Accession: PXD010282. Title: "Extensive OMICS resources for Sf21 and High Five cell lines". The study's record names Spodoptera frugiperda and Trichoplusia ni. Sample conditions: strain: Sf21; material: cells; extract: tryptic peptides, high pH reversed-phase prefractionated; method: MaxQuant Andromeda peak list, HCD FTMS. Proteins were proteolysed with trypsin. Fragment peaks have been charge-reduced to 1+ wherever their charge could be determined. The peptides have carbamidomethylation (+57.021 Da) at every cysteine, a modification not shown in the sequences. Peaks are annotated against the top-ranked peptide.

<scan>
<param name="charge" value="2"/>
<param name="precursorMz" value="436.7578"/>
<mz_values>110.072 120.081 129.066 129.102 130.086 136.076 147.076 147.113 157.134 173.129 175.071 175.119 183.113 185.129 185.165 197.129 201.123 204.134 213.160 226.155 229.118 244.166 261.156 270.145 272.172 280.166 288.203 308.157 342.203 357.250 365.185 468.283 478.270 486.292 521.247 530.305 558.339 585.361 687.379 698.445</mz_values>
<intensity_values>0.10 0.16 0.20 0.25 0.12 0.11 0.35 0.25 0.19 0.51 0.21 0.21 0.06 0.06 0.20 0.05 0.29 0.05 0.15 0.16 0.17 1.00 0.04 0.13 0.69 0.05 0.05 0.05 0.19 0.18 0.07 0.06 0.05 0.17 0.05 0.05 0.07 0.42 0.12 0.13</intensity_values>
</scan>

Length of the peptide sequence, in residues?
The peptide is 8 residues long.

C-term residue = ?
K (lysine).

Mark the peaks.
147.11 y1 +K, 244.17 y2 +P, 357.25 y3 +L, 486.29 y4 +E, 585.36 y5 +V, 698.45 y6 +I, 175.07 b2 +SS, 129.10 y1-H2O, 130.09 y1-NH3, 226.16 y2-H2O, 468.28 y4-H2O, 270.15 b3-H2O, 147.08 a2, 173.13 SI-CO internal, 183.11 SI-H2O internal, 185.17 IV-CO internal, 201.12 SI internal, 213.16 IV internal, 229.12 VE internal, 342.20 IVE internal

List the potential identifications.
SSIVELPK
Confidence: very high, 99%
Lower-ranked matches: none in contention